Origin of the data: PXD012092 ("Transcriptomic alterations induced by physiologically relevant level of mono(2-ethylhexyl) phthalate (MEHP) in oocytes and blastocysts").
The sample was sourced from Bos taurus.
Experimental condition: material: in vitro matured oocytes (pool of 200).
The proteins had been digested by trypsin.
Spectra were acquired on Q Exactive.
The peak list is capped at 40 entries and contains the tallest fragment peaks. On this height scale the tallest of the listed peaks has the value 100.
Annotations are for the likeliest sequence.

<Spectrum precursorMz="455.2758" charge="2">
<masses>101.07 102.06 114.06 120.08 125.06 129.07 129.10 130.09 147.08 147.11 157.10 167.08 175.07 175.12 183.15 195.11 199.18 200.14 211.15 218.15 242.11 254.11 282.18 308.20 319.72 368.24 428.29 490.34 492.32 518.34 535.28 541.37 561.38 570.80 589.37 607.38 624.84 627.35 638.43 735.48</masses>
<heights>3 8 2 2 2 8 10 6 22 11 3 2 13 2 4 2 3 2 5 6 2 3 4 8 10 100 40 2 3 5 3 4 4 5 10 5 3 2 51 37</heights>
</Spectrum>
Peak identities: 147.11 (y1), 218.15 (y2), 428.29 (y4), 541.37 (y5), 638.43 (y6), 319.72 (y6^2), 735.48 (y7), 368.24 (y7^2), 175.07 (b2), 129.10 (y1-H2O), 130.09 (y1-NH3), 200.14 (y2-H2O), 254.11 (b3-H2O), 147.08 (a2), 183.15 (int PI-CO), 195.11 (int PP), 211.15 (int PI), 282.18 (int PLA), 308.20 (int PPI), 492.32 (int PIPLA), 518.34 (int PPIPL), 589.37 (int PPIPLA)
First choice: SSPPIPLAK
Confidence in the match: firm
Competing matches: none found
Molecular formula: C42H72N10O12; Intensity explained: 86%; Backbone bonds with an ion: 6 of 8; Protein match: Protein disulfide-isomerase A4 (PDIA4, Q29RV1); Residues the ladder does not order: P6-L7